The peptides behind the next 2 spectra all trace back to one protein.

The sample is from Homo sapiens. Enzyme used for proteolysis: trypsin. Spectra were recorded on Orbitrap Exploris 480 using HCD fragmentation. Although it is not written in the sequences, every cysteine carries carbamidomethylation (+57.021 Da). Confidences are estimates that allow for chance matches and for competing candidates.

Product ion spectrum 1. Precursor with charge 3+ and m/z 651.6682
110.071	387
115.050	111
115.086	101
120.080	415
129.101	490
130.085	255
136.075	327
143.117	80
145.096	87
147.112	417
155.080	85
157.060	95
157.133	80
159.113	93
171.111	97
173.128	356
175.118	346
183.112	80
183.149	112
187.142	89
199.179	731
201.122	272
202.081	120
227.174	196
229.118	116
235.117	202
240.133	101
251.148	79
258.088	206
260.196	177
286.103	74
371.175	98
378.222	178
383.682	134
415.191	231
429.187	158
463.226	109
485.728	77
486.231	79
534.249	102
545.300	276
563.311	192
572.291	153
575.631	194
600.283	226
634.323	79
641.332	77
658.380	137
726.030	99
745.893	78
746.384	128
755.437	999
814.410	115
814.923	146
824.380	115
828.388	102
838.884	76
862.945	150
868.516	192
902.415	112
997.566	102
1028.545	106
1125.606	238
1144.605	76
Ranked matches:
  LDPHLDHPCLPLAEAVR (prob. 99%)
Identified fragments: 110.071 is imm. H, 175.118 is y1+, 201.122 is a2+, 229.118 is b2+, 371.175 is int PCL, 378.222 is y7++, 463.226 is b4+, 534.249 is b9-H2O++, 545.300 is y5+, 563.311 is y10++, 575.631 is y15+++, 600.283 is int PHLDH, 658.380 is y6+, 745.893 is y13++, 755.437 is y7+, 814.410 is y14++, 828.388 is b7+, 862.945 is y15++, 868.516 is y8+, 1028.545 is y9+, 1125.606 is y10+

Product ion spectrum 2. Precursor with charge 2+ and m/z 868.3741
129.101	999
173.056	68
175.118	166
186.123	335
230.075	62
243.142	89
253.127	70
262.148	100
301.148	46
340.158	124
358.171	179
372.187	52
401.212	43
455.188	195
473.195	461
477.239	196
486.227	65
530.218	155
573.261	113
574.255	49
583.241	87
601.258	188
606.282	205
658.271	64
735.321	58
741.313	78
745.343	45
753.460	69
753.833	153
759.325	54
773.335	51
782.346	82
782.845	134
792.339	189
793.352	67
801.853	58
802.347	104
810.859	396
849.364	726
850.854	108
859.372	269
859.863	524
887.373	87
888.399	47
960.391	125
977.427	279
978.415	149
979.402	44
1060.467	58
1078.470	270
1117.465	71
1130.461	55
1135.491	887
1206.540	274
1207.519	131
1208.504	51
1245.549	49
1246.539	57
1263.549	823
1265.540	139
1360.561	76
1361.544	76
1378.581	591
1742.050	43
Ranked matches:
  DGGKDGAGTQGGEESQSR (prob. 99%)
Identified fragments: 173.056 is b2+, 175.118 is y1+, 186.123 is int GK, 230.075 is b3+, 243.142 is int GGK, 262.148 is y2+, 301.148 is int GKD, 340.158 is b4-H2O+, 358.171 is b4+, 372.187 is int KDGA, 455.188 is b5-H2O+, 473.195 is b5+, 477.239 is y4+, 530.218 is b6+, 573.261 is a7+, 583.241 is b7-H2O+, 601.258 is b7+, 606.282 is y5+, 658.271 is b8+, 735.321 is y6+, 741.313 is b9-H2O+, 753.833 is y15++, 759.325 is b9+, 773.335 is y16-H2O++, 782.346 is y16++, 782.845 is y16++ iso1, 792.339 is y7+, 801.853 is y17-H2O++, 802.347 is y17-NH3++, 810.859 is y17++, 849.364 is y8+, 859.372 is precursor-H2O++, 859.863 is precursor-NH3++, 887.373 is b10+, 960.391 is y9-NH3+, 977.427 is y9+, 1060.467 is y10-H2O+, 1078.470 is y10+, 1117.465 is y11-H2O+, 1130.461 is b13+, 1135.491 is y11+, 1206.540 is y12+, 1245.549 is y13-H2O+, 1246.539 is y13-NH3+, 1263.549 is y13+, 1360.561 is y14-H2O+, 1361.544 is y14-NH3+, 1378.581 is y14+

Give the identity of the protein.
E3 ubiquitin-protein ligase TRIM56 (TRIM56, Q9BRZ2).

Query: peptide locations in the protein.
LDPHLDHPCLPLAEAVR (194-210), DGGKDGAGTQGGEESQSR (378-395).

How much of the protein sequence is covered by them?
35 out of 755 residues (5%).